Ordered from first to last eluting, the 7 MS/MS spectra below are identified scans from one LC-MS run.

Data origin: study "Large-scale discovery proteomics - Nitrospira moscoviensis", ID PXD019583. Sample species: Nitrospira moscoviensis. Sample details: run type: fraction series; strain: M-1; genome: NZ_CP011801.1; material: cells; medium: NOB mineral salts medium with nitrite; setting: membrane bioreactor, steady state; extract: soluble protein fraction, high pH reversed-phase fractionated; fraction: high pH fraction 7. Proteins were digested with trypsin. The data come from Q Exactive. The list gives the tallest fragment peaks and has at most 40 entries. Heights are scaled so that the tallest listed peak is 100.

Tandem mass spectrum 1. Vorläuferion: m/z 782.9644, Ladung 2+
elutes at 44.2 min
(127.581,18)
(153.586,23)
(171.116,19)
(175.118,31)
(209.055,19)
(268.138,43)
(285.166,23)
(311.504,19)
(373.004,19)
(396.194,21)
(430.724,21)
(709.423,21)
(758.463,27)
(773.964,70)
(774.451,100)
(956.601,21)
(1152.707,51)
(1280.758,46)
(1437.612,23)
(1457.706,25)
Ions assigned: 774.45 is parent-NH3^2+; 773.96 is parent-H2O^2+; 1152.71 is y(11); 1280.76 is y(12); 268.14 is b(2)-NH3; 175.12 is y(1); 758.46 is y(7); 285.17 is b(2); 956.60 is y(9); 396.19 is b(3)-NH3
Candidate: QRQPVVVVGTVLNR 0.90
Mods: none
Chemical formula: C68H121N23O19
Precursor error: -4.3 ppm
Share of listed intensity explained: 68%
Bonds covered: 5 of 13
Protein match: Penicillin-binding protein activator LpoB (NITMOv2_3177, A0A0K2GF46)
Position in protein: 73-86

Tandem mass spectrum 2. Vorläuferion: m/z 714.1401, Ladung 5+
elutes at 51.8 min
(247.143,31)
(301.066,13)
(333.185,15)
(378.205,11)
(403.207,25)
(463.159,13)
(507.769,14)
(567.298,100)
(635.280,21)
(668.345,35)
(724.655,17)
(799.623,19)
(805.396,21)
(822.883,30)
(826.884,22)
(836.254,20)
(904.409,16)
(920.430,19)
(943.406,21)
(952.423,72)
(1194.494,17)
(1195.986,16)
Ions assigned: 567.30 is y(5); 952.42 is y(18)^2+; 668.35 is y(6); 247.14 is b(2); 403.21 is y(7)^2+; 805.40 is y(7); 943.41 is y(18)-H2O^2+; 635.28 is y(18)^3+; 920.43 is y(8); 333.19 is y(3); 378.21 is y(10)^3+
Candidate: FVQALQHEHLTC[Carbamidomethyl]AKPGC[Carbamidomethyl]GGPMDVIDHTPHSAR 0.90
Mods: carbamidomethylation on C12 and carbamidomethylation on C17
Chemical formula: C152H236N48O46S3
Precursor error: -3.5 ppm
Share of listed intensity explained: 65%
Bonds covered: 8 of 31
Protein match: Uncharacterized protein (NITMOv2_4087, A0A0K2GHZ4)
Position in protein: 13-44

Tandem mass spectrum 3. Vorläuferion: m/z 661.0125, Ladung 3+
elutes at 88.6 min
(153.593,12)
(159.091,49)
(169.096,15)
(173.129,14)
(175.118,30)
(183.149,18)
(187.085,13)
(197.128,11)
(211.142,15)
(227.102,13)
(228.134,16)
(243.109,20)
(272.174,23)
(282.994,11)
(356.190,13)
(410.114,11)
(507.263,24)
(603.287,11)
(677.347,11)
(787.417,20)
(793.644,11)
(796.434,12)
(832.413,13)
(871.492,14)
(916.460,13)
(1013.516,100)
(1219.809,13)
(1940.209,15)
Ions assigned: 1013.52 is y(8); 159.09 is imm(W); 175.12 is y(1); 507.26 is y(8)^2+; 787.42 is y(6); 243.11 is int(NQ); 183.15 is int(LP-CO); 228.13 is b(2); 211.14 is int(LP); 356.19 is b(3); 916.46 is y(7); 227.10 is int(PE)
Candidate: INQIEAWLPEALQHYR 0.90
Mods: none
Chemical formula: C91H137N25O25
Precursor error: -3.1 ppm
Share of listed intensity explained: 61%
Bonds covered: 6 of 15
Protein match: Putative Peptidase M48, Ste24p (NITMOv2_3322, A0A0K2GFH7)
Position in protein: 277-292

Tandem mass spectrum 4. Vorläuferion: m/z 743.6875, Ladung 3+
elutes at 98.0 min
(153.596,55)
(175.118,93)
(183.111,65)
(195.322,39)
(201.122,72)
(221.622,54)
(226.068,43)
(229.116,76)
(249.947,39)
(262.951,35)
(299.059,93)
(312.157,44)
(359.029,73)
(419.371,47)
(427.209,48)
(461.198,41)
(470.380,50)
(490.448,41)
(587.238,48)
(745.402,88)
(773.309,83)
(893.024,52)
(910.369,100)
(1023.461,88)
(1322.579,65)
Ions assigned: 910.37 is y(6); 175.12 is y(1); 1023.46 is y(7); 773.31 is y(5); 229.12 is b(2); 201.12 is a(2); 587.24 is y(4); 427.21 is y(3)
Candidate: IDITMYGIAEVLHWC[Carbamidomethyl]HDR 0.90
Mods: carbamidomethylation on C15
Chemical formula: C99H149N27O28S2
Precursor error: -4.5 ppm
Share of listed intensity explained: 40%
Bonds covered: 7 of 17
Protein match: Uncharacterized protein (NITMOv2_0363, A0A0K2G7F4)
Position in protein: 7-24

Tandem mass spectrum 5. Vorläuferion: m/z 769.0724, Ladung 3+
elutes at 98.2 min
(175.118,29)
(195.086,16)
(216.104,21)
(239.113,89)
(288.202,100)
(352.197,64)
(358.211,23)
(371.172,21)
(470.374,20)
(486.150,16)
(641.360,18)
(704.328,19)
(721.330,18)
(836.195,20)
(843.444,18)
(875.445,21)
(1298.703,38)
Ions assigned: 288.20 is y(2); 239.11 is b(2); 352.20 is b(3); 175.12 is y(1); 371.17 is int(PAMA); 843.44 is y(7); 195.09 is int(GH)
Candidate: THLVSPAMAVAAAIEGHFVDIR 0.90
Mods: none
Chemical formula: C103H165N29O29S
Precursor error: -4.1 ppm
Share of listed intensity explained: 61%
Bonds covered: 5 of 21
Protein match: 3-isopropylmalate dehydratase large subunit (leuC, A0A0K2GK01)
Position in protein: 443-464

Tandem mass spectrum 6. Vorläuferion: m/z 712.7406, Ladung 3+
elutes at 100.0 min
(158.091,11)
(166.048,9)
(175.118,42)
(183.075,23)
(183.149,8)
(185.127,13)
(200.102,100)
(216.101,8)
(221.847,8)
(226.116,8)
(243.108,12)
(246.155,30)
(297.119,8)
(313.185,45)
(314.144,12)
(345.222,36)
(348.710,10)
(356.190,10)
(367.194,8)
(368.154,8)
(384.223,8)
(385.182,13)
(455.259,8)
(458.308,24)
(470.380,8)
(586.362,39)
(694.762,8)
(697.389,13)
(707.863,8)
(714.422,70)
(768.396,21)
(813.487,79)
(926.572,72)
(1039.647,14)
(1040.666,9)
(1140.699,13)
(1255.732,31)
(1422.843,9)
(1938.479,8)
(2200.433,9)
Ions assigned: 200.10 is b(2); 813.49 is y(7); 926.57 is y(8); 714.42 is y(6); 313.19 is b(3); 175.12 is y(1); 586.36 is y(5); 345.22 is y(3); 1255.73 is y(11); 246.16 is y(2); 458.31 is y(4); 183.08 is b(2)-NH3; 768.40 is b(9); 1039.65 is y(9); 697.39 is y(6)-NH3; 185.13 is int(LA); 1140.70 is y(10); 243.11 is int(AGN); 314.14 is int(AAGN); 158.09 is y(1)-NH3; 356.19 is int(VQQ); 367.19 is b(4)-NH3; 455.26 is b(5); 384.22 is b(4)
Candidate: AQLAAAGNALDTLLVQQIVAR 0.99
Mods: none
Chemical formula: C93H162N28O29
Precursor error: -2.9 ppm
Share of listed intensity explained: 84%
Bonds covered: 16 of 20
Protein match: Gamma-glutamyl phosphate reductase (proA, A0A0K2GAX5)
Position in protein: 262-282

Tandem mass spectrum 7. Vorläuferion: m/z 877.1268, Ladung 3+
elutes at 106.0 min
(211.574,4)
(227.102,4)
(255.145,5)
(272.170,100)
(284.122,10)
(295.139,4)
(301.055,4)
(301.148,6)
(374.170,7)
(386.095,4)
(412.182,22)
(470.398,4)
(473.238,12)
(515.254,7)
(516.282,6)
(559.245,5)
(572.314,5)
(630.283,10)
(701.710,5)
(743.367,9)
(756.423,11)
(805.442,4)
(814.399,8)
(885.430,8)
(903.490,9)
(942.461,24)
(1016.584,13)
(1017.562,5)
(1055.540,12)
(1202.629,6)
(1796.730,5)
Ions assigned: 272.17 is y(2); 942.46 is y(9); 412.18 is int(PGEQ); 1016.58 is b(9); 1055.54 is y(10); 473.24 is int(PEFV); 756.42 is b(7); 284.12 is int(PGE); 630.28 is y(5); 743.37 is y(6); 903.49 is b(8); 885.43 is y(8); 814.40 is y(7); 374.17 is int(PEF); 515.25 is y(4); 255.15 is y(2)-NH3; 559.25 is int(PGEQF); 227.10 is int(PE)
Candidate: APEFVVLFLPGEQFLGAALDQDPR 0.99
Mods: none
Chemical formula: C123H185N29O35
Precursor error: -0.1 ppm
Share of listed intensity explained: 82%
Bonds covered: 11 of 23
Protein match: Putative DNA recombination protein RmuC (NITMOv2_0415, A0A0K2G795)
Position in protein: 321-344